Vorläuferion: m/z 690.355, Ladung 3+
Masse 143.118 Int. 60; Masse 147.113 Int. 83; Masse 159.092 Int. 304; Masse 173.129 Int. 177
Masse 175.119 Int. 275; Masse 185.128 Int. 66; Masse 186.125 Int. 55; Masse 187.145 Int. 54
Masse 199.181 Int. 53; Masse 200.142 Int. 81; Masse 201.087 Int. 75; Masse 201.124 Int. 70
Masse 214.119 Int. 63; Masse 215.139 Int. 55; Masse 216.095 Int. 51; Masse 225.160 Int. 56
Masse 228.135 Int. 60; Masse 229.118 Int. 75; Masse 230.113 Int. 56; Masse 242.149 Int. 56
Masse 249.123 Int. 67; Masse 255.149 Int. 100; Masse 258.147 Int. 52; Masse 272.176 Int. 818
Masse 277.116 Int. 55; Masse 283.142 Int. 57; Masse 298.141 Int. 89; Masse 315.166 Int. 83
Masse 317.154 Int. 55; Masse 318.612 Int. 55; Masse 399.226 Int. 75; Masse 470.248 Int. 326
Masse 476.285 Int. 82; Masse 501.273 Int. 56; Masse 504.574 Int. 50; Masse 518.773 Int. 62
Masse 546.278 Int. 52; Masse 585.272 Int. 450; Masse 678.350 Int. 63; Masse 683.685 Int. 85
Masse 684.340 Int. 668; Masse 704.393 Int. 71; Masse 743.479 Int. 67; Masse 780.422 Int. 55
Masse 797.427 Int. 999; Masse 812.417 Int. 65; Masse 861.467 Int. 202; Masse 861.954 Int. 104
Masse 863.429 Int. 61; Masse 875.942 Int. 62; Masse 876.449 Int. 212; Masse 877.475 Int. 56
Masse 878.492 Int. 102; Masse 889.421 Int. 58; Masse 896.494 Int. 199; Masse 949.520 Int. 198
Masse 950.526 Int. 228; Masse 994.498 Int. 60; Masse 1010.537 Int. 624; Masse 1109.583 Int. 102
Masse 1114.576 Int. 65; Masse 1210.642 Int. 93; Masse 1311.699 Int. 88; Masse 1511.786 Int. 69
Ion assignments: [(175.119, "y1 +R"), (470.248, "y4 +ASH"), (585.272, "y5 +D"), (684.340, "y6 +V"), (797.427, "y7 +L"), (896.494, "y8 +V"), (1010.537, "y9 +N"), (1210.642, "y11 +TV"), (1311.699, "y12 +T"), (1511.786, "y14 +AE"), (878.492, "y8-H2O"), (875.942, "y16-H2O++"), (272.176, "a2"), (173.129, "internal TV-CO"), (186.125, "internal VN-CO"), (201.087, "internal EA"), (201.124, "internal TV"), (214.119, "internal VN"), (242.149, "internal IQ"), (315.166, "internal TVN"), (399.226, "internal LVDA"), (159.092, "W immonium"), (876.449, "y16-H2O++ 13C")]
Shortlist:
1. WIQEAETTVNVLVDASHR as its M+1 isotope | 90%
PTMs: none; Chemical formula: C90H142N26O30; Monoisotopic mass: 2067.0385 Da; Matched intensity: 66%; Cleavages seen: 10 of 17; Measured neutral mass: 2068.043 Da (M+1 peak); Stretches of unproven order: W1-E4, A5-E6, T8-V9, A15-H17

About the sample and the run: The sample was prepared from Homo sapiens. Experimental condition: material: lung tissue; clinical group: adjacent non-malignant lung tissue; method: nanoLC-MS/MS, Q Exactive Plus, data-dependent, label-free. Digest: trypsin. Tandem mass spectra were obtained by HCD.